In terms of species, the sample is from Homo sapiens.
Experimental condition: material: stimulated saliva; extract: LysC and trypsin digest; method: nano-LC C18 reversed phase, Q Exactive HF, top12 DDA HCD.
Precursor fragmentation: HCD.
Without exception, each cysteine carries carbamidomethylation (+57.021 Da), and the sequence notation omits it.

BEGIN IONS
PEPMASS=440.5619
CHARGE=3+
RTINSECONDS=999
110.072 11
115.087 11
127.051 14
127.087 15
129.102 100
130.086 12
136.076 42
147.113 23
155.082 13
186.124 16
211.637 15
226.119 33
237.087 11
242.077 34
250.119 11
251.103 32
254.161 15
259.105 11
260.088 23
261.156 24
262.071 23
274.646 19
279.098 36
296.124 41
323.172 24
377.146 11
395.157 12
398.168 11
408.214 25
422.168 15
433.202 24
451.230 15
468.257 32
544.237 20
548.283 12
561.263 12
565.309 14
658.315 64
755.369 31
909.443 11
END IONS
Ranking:
#1 GKPQGPPPQGDNK (very strong)
PTMs: none
Calculated mass: 1318.6630 Da
Mass error: +0.7 ppm
Share of listed intensity explained: 57%
Backbone bonds with an ion: 9 of 12
Protein match: Basic salivary proline-rich protein 2 (PRB2, P02812)
Observed mass: 1318.664 Da
Peaks accounted for: 147.113: y1, 261.156: y2, 433.202: y4, 561.263: y5, 658.315: y6, 755.369: y7, 909.443: y9, 186.124: b2, 468.257: b5, 565.309: b6, 129.102: y1-H2O, 130.086: y1-NH3, 544.237: y5-NH3, 451.230: b5-NH3, 226.119: b5-NH3^2, 548.283: b6-NH3, 274.646: b6-NH3^2, 323.172: b7-NH3^2, 127.087: int(GP-CO), 155.082: int(GP), 398.168: int(PQGD)